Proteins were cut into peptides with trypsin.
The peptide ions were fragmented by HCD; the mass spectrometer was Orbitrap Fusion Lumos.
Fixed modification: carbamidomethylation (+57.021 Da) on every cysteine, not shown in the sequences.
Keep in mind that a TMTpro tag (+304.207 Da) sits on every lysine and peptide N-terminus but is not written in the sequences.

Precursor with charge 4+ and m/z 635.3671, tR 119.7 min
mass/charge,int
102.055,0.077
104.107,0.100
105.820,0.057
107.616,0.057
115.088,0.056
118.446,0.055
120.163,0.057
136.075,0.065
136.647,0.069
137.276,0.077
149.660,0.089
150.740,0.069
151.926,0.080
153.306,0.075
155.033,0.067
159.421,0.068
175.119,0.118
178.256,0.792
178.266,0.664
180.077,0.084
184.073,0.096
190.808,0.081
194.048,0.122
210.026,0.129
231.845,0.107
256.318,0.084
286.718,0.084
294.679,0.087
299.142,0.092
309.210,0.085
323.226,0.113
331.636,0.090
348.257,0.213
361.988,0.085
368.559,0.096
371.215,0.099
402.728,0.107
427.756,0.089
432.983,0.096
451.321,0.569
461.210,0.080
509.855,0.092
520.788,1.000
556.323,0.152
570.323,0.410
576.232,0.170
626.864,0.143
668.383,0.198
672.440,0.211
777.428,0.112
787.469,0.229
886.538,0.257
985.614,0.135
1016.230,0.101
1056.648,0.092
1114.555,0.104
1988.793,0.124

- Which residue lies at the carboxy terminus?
  It is arginine (R).

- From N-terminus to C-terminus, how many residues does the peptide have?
  Residue count: 21.

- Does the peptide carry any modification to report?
  No, nothing to report.

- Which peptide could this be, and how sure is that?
  1. VHAELADVLTEAVVDSILAIR (99%)

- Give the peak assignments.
  102.055 -> imm(E) | 175.119 -> y1+ | 371.215 -> b4++ | 427.756 -> b5++ | 520.788 -> b7++ | 570.323 -> b8++ | 626.864 -> b9++ | 668.383 -> b10-H2O++ | 672.440 -> y6+ | 777.428 -> b12++ | 787.469 -> y7+ | 886.538 -> y8+ | 985.614 -> y9+ | 1056.648 -> y10+